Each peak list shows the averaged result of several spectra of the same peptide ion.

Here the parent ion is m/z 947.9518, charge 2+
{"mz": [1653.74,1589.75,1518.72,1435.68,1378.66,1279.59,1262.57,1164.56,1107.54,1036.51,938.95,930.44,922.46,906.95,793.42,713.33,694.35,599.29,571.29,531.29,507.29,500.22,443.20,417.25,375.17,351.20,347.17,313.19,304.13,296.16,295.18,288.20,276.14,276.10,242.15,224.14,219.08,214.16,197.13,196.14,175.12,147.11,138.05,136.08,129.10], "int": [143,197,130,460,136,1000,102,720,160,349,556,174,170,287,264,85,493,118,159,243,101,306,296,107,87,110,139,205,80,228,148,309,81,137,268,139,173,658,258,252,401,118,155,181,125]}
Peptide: QIAM[Oxidation]GVDGANEVYNEIR, probability 99%
Chemical formula: C79H127N23O29S
Matched intensity: 82%
Cleavages seen: 15 of 16
Protein: Outer membrane lipoprotein DolP (dolP, P64596)
Organism: Escherichia coli
Ion assignments: 1279.59 y11; 1164.56 y10; 214.16 a2; 938.95 parent-H2O++; 694.35 y5; 1435.68 y13; 175.12 y1; 1036.51 y8; 288.20 y2; 500.22 b5-NH3; 443.20 b4-NH3; 242.15 b2; 793.42 y6; 531.29 y4; 296.16 b3-NH3; 313.19 b3; 1589.75 y15-CH4SO; 136.08 Y immonium; 219.08 internal-AM[Oxidation]; 922.46 y7; 1107.54 y9; 295.18 b3-H2O; 1653.74 y15; 224.14 b2-H2O; 276.10 internal-AM[Oxidation]G; 1378.66 y12; 1518.72 y14-CH4SO; 599.29 b6-NH3; 417.25 y3; 1262.57 y11-NH3; 375.17 internal-AM[Oxidation]GV; 713.33 b7-H2O; 304.13 internal-M[Oxidation]GV

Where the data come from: Species of origin: Escherichia coli. The experiment used HCD for fragmentation.